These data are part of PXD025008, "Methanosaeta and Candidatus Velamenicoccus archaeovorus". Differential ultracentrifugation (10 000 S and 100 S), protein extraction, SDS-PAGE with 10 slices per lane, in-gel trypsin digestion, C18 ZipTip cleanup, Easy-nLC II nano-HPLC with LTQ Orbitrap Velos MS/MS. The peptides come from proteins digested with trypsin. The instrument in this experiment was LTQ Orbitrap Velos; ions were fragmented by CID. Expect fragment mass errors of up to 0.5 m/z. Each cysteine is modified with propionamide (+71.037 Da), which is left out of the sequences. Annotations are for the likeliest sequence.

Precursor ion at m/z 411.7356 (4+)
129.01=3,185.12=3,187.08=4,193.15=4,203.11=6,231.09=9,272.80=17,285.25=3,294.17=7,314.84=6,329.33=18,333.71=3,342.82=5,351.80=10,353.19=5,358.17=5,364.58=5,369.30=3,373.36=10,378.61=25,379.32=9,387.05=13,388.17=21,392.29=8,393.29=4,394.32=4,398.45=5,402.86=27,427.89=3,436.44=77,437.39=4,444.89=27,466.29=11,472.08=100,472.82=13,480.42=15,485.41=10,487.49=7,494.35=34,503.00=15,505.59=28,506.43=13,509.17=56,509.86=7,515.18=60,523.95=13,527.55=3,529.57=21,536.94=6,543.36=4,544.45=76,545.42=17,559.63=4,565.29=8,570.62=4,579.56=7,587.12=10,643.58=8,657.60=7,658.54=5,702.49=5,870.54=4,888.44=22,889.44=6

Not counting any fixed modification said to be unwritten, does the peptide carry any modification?
The answer is no.

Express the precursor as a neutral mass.
The calculation (m/z − 1.00728) × 4 returns 1642.913 Da.

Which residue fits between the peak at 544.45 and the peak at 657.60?
A gap of 113.15 fits leucine or isoleucine (L/I), residue mass 113.08.

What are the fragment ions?
388.17 y3
487.49 y4
544.45 y5
272.80 y5(2+)
657.60 y6
329.33 y6(2+)
436.44 y8(2+)
529.57 y10(2+)
643.58 y12(2+)
515.18 y14(3+)
231.09 b2
294.17 b5(2+)
702.49 b6
351.80 b6(2+)
387.05 b7(2+)
888.44 b8
444.89 b8(2+)
494.35 b9(2+)
485.41 b9-H2O(2+)
203.11 a2
587.12 y11(2+) or b5
545.42 y5 13C
889.44 b8 13C

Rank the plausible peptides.
TEKLDDADVIGVIKK
Posterior probability: 99%
Other candidates: none close